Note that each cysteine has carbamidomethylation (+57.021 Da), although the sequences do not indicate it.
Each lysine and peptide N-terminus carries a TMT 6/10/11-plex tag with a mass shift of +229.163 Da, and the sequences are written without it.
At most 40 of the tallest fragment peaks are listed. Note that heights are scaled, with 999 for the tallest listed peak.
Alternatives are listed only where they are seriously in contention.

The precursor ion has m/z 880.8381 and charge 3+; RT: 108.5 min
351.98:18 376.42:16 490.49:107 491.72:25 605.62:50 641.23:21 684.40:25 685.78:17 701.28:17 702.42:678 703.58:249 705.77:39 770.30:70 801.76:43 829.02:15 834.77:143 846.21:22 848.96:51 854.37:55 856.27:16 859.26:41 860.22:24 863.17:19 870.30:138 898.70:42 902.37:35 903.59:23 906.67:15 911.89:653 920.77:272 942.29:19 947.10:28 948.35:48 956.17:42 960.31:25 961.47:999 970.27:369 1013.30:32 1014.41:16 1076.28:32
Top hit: KYVQM(+15.99)REEASDLLLNK
Est. probability: 90%
Modifications: oxidation on M5 | Theoretical neutral mass: 2639.4925 Da | Share of listed intensity explained: 4% | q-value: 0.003 | Source protein: Unconventional myosin-Ie (MYO1E, Q12965) | Position in protein: 714-729
Matched peaks: 490.49 is y2; 848.96 is b10^2; 1076.28 is b14^2

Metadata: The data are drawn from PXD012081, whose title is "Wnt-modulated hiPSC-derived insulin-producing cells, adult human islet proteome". The sample was taken from Homo sapiens. The sample: run type: fraction series; material: hiPSC-derived pancreatic endocrine cells and adult pancreatic islets (mixed in TMT pool); extract: basic pH reversed-phase peptide fraction. The enzyme used for digestion was trypsin. Mass spectrometer Orbitrap Fusion, fragmentation CID. Low-resolution MS/MS; allow 0.5 m/z on fragment masses.